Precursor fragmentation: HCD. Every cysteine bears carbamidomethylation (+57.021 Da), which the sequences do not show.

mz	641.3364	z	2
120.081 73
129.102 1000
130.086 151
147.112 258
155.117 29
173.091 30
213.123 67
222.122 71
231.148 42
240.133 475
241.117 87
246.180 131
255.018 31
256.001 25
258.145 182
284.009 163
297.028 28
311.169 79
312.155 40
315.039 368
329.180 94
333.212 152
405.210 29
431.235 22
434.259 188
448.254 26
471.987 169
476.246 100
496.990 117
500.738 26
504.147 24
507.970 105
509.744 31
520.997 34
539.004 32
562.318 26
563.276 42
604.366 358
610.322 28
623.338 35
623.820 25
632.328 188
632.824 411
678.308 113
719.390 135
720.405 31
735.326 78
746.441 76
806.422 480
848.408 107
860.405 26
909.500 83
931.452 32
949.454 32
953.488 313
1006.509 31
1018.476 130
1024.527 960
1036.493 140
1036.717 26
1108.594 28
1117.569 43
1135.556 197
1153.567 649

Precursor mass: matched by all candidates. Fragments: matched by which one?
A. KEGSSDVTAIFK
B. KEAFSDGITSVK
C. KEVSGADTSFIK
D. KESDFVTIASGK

B, peptide KEAFSDGITSVK.

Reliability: 99%
Matched peaks:
* 147.11 = y1
* 246.18 = y2
* 333.21 = y3
* 434.26 = y4
* 604.37 = y6
* 719.39 = y7
* 806.42 = y8
* 953.49 = y9
* 1024.53 = y10
* 1153.57 = y11
* 258.15 = b2
* 329.18 = b3
* 476.25 = b4
* 563.28 = b5
* 678.31 = b6
* 735.33 = b7
* 848.41 = b8
* 949.45 = b9
* 1036.49 = b10
* 1135.56 = b11
* 129.10 = y1-H2O
* 130.09 = y1-NH3
* 1006.51 = y10-H2O
* 240.13 = b2-H2O
* 241.12 = b2-NH3
* 311.17 = b3-H2O
* 312.16 = b3-NH3
* 931.45 = b9-H2O
* 1018.48 = b10-H2O
* 509.74 = b10-H2O++
* 448.25 = a4
* 632.33 = p-H2O++
* 632.82 = p-NH3++
* 120.08 = imm F